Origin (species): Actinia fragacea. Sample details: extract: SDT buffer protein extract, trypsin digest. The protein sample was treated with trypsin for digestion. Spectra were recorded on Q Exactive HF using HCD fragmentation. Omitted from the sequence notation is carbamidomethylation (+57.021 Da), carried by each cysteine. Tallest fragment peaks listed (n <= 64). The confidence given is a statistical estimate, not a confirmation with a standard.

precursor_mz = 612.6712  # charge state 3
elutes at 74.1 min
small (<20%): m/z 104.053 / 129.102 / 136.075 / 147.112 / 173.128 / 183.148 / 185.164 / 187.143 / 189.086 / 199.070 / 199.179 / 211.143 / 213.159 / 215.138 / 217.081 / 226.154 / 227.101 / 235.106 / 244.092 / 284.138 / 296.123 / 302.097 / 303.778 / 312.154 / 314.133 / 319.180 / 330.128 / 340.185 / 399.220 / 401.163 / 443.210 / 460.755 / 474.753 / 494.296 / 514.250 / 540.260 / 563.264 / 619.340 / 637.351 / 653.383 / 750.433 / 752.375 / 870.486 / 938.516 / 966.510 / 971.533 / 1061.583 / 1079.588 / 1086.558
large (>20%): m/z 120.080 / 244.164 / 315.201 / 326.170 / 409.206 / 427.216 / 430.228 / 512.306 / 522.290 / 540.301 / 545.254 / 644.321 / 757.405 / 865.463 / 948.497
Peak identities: 129.102 y1-18, 147.112 y1, 183.148 a2, 185.164 int(LV-28), 187.143 int(TL-28), 189.086 int(ES-28), 199.070 int(ES-18), 211.143 b2, 213.159 int(LV), 215.138 int(TL), 217.081 int(ES), 226.154 y2-18, 227.101 int(PE), 244.164 y2, 296.123 int(PES-18), 302.097 int(DDA), 314.133 int(PES), 315.201 y3, 326.170 int(PLD), 330.128 int(VDD), 340.185 b3, 399.220 a4, 401.163 int(VDDA), 409.206 b4-18, 427.216 b4, 430.228 y4, 443.210 int(LVDD), 512.306 a5, 522.290 b5-18, 540.301 b5, 545.254 y5, 619.340 b6-18, 637.351 b6, 644.321 y6, 653.383 int(PLDTLL), 750.433 b7, 757.405 y7, 865.463 b8, 870.486 y8, 938.516 a9, 948.497 b9-18, 966.510 b9, 971.533 y9, 1061.583 b10-18, 1079.588 b10, 1086.558 y10
Suggested sequence: LPESLPLDTLLVDDAPK, probable, 90% / PLESLPLDTLLVDDAPK, outside chance, 5%
Modifications: none
Molecular formula: C83H138N18O28
Precursor mass error: -0.6 ppm
Matched intensity: 87%
Source protein: Small nuclear ribonucleoprotein Sm D1 (LOC116300581, A0A6P8ICK4)
Position in protein: 70-86
Measured neutral mass: 1834.992 Da
Cleavage: one end was not made by the enzyme